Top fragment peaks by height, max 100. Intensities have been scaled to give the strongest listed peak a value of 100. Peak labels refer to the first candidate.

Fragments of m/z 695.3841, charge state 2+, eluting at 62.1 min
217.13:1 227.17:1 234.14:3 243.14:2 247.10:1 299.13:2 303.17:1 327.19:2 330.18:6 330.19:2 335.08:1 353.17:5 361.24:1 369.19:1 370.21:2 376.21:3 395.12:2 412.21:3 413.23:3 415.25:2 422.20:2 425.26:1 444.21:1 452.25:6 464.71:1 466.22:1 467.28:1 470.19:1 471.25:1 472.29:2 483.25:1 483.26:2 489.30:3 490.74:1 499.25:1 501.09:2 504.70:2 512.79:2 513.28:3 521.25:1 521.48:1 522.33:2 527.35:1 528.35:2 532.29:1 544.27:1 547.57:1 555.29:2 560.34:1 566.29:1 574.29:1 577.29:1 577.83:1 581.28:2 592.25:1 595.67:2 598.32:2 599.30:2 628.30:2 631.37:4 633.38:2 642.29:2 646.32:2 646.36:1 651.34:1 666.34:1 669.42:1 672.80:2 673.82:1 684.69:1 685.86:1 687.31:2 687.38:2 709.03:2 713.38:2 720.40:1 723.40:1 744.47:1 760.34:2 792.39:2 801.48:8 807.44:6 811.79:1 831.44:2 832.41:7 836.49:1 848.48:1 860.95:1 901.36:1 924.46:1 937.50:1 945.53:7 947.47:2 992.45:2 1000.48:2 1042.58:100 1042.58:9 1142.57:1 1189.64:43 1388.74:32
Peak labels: y4 (376.21) | y5 +L (489.30) | y6 +A (560.34) | y7 +A (631.37) | y8 +I (744.47) | y9 +G (801.48) | y11 +GS (945.53) | y12 +P (1042.58) | y13 +F (1189.64) | b7 (646.32) | y12-H2O(2+) (512.79) | y12-NH3(2+) (513.28) | b3-H2O (330.18) | b7-H2O (628.30) | int(PGSG) (299.13)
Ranked matches:
1. ISFPGSGIAALAASK - firm, 99%
PTMs: none; Precursor mass error: -9.1 ppm; Explained intensity: 26%; Bond coverage: 9 of 14; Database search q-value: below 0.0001; Precursor neutral mass: 1388.754 Da; Stretches of unproven order: I1-S2, G5-S6, A12-K15

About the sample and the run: The digestion used trypsin.